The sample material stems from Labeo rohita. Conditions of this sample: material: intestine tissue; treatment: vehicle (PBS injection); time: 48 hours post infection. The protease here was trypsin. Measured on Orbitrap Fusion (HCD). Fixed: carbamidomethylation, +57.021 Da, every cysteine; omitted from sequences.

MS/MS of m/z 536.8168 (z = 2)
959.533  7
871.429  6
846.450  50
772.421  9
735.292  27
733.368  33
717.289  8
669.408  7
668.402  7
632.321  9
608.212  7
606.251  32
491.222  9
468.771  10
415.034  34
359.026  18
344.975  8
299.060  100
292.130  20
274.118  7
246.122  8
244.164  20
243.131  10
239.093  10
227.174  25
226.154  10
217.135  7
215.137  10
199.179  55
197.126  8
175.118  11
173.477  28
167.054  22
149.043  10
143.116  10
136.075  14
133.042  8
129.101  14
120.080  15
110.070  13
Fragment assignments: 632.321 (y5), 733.368 (y6), 846.450 (y7), 959.533 (y8), 227.174 (b2), 669.408 (b6), 129.101 (y1-H2O), 199.179 (a2)
Matches:
#1 LLITDLQEK (confidence 99%)
Modifications: none
Molecular formula: C48H85N11O16
Calculated monoisotopic mass: 1071.6176 Da
Error: +1.4 ppm
Cleavages seen: 5 of 8
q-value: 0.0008